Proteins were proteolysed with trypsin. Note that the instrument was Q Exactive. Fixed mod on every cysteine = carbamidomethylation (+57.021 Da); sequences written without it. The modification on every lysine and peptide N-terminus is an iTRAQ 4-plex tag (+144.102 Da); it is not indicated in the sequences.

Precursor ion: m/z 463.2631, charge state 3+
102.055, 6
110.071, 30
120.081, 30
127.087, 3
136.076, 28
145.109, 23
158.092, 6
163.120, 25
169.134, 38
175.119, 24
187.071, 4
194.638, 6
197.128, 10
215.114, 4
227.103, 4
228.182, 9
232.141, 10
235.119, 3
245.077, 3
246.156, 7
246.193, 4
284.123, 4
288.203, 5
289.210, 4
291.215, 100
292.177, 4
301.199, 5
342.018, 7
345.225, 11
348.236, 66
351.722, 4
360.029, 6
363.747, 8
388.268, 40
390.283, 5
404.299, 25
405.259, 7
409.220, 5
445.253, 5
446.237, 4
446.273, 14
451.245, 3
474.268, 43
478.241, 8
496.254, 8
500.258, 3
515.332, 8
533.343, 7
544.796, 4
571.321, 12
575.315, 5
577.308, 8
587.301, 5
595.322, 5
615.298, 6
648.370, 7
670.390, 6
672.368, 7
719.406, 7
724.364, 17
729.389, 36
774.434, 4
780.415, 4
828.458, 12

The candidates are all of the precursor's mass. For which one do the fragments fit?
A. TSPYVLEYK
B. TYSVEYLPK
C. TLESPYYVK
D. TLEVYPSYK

Selected: B, TYSVEYLPK.

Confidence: 99%
Peak annotations: {"y1": 291.215, "y2": 388.268, "imm(Y)": 136.076, "whole tag": 145.109, "b5": 724.364, "b3": 496.254, "b3-H2O": 478.241, "b4-H2O": 577.308, "b1": 246.156, "imm(E)": 102.055, "y2(2+)": 194.638, "b2": 409.220, "b4": 595.322}